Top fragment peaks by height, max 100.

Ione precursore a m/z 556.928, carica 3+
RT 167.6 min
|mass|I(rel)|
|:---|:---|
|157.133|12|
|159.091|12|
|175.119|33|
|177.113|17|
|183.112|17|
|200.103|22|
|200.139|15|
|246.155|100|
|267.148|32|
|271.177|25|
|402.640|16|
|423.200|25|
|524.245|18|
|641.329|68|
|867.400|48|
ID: FFQVFDPTYYDAR
Assignment confidence: 90%
Could also be: none close
PTMs: none; Formula: C81H105N17O22; Monoisotopic mass: 1667.7620 Da; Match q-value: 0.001; From protein: NADH-quinone oxidoreductase subunit G (nuoG, Q9I0J6); Species: Pseudomonas aeruginosa; Order taken from the database: F1-Q3, V4-Y9, Y10-D11
Fragment matches: 175.119 [y1], 246.155 [y2], 267.148 [a2], 423.200 [b3], 524.245 [y4], 867.400 [y7-18]

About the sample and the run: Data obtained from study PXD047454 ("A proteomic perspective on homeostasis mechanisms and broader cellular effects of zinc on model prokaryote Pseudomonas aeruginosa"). Taxon: Pseudomonas aeruginosa PAO1. Digestion protease: trypsin. The peptides were measured on Q Exactive.